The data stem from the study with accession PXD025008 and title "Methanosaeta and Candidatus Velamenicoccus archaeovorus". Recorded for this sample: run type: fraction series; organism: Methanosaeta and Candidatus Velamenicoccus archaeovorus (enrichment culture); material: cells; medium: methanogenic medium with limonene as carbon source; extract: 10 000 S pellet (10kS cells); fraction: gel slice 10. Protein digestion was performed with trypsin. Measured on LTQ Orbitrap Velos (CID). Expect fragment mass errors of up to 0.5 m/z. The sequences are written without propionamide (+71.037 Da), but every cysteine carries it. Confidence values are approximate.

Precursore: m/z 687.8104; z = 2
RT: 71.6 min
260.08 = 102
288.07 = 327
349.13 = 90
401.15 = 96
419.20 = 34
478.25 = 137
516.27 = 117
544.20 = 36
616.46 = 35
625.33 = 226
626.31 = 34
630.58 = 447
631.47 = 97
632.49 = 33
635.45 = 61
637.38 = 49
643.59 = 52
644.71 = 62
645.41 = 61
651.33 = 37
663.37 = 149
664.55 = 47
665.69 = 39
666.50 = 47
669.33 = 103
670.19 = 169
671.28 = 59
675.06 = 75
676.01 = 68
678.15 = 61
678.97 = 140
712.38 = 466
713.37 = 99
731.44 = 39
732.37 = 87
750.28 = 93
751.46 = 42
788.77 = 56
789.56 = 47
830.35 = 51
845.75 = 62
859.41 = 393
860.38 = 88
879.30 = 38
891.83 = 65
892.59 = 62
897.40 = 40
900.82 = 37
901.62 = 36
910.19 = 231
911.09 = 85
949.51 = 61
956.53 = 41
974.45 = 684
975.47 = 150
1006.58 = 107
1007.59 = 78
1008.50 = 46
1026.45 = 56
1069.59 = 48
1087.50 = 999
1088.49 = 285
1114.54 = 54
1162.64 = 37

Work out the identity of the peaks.
1087.50 [y8+]; 974.45 [y7+]; 712.38 [y5+]; 859.41 [y6+]; 288.07 [b2+]; 1088.49 [y8+ iso1]; 625.33 [y4+]; 975.47 [y7+ iso1]; 663.37 [b5+]; 678.97 [prec-H2O++]; 478.25 [y3+]; 516.27 [b4+]; 260.08 [a2+]; 713.37 [y5+ iso1]; 401.15 [b3+]; 750.28 [b6+]; 349.13 [y2+]; 860.38 [y6+ iso1]; 732.37 [b6-H2O+]; 645.41 [b5-H2O+]; 1026.45 [b8+]; 637.38 [y9++]; 1069.59 [y8-H2O+]; 664.55 [b5+ iso1]; 751.46 [b6+ iso1]; 897.40 [b7+]; 626.31 [y4+ iso1]

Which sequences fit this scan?
* TWLDFSFECR: 99%

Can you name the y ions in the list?
y2, y3, y4, y5, y6, y7, y8 and y9.

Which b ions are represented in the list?
b2, b3, b4, b5, b6, b7 and b8.